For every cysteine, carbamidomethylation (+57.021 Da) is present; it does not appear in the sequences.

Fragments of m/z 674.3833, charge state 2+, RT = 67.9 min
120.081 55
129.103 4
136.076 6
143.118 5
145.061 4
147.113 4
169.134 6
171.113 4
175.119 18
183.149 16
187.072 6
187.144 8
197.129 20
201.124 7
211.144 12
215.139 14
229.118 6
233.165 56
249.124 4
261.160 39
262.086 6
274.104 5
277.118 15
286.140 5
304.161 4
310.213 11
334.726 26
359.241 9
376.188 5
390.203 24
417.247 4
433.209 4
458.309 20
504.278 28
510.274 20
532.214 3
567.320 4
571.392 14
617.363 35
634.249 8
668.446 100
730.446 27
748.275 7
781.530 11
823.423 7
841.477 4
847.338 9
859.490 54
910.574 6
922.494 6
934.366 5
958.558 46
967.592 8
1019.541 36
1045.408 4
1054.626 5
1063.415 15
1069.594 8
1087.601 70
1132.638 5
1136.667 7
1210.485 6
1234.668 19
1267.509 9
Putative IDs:
  IFEVELLSIER [99%]
Modified residues: none; Chemical formula: C62H102N14O19; Calculated monoisotopic mass: 1346.7446 Da; Mass error: +5.5 ppm; Explained intensity: 52%; Bond coverage: 10 of 10; Measured neutral mass: 1346.752 Da; Peptide ends: one end was not made by the enzyme
Fragment annotation: imm(F) at 120.08; y1 at 175.12; int LS at 201.12; int EV at 229.12; a2 at 233.17; int FE-CO at 249.12; b2 at 261.16; int FE at 277.12; y2 at 304.16; int FEV at 376.19; b3 at 390.20; y3 at 417.25; y4 at 504.28; y5 at 617.36; y6 at 730.45; y7-H2O at 841.48; y7 at 859.49; y8 at 958.56; y9-H2O at 1069.59; y9 at 1087.60; y10 at 1234.67

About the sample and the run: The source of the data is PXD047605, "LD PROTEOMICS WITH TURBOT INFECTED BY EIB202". Sampled organism(s): Scophthalmus maximus. The proteins had been digested by trypsin. Instrument used: Q Exactive HF. Fragmentation used: HCD.